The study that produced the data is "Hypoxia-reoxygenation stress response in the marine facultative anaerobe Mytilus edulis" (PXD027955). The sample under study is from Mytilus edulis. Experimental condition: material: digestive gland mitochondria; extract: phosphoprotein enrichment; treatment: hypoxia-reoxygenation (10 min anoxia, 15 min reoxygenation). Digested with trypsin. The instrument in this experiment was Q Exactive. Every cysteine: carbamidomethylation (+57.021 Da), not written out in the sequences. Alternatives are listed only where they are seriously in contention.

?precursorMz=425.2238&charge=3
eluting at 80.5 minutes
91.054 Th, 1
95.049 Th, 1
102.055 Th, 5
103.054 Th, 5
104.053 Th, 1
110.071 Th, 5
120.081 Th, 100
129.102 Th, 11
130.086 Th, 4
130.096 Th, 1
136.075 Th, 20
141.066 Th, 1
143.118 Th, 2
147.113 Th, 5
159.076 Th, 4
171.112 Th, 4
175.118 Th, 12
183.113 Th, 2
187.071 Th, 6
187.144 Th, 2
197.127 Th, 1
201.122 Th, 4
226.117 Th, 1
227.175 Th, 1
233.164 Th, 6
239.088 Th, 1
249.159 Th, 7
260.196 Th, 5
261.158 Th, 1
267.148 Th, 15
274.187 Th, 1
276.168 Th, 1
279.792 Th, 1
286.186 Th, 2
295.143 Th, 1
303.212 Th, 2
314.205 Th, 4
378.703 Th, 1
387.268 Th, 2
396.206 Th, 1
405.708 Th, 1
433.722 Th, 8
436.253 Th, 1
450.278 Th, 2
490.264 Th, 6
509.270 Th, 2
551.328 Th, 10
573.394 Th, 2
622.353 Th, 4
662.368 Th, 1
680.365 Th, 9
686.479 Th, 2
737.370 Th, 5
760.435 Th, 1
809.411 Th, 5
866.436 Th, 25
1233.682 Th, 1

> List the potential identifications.
1. FFLGEETFKR (almost certain)

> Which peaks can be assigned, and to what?
| m/z | ion |
|---|---|
| 102.06 | E immonium |
| 120.08 | F immonium |
| 143.12 | int. LG-28 |
| 159.08 | int. GE-28 |
| 171.11 | int. LG |
| 175.12 | y1 |
| 187.07 | int. GE |
| 233.16 | int. FL-28 |
| 261.16 | int. FL |
| 267.15 | a2 |
| 276.17 | y4(2+) |
| 286.19 | y2-17 |
| 295.14 | b2 |
| 303.21 | y2 |
| 396.21 | y6-18(2+) |
| 433.72 | y7(2+) |
| 450.28 | y3 |
| 490.26 | y8(2+) |
| 551.33 | y4 |
| 662.37 | y5-18 |
| 680.37 | y5 |
| 809.41 | y6 |
| 866.44 | y7 |

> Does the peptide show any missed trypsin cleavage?
1; cleavage was missed after K9.

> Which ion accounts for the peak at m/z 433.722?
The identity of the m/z 433.722 peak is y7(2+): the last 7 residues (GEETFKR), charge 2+.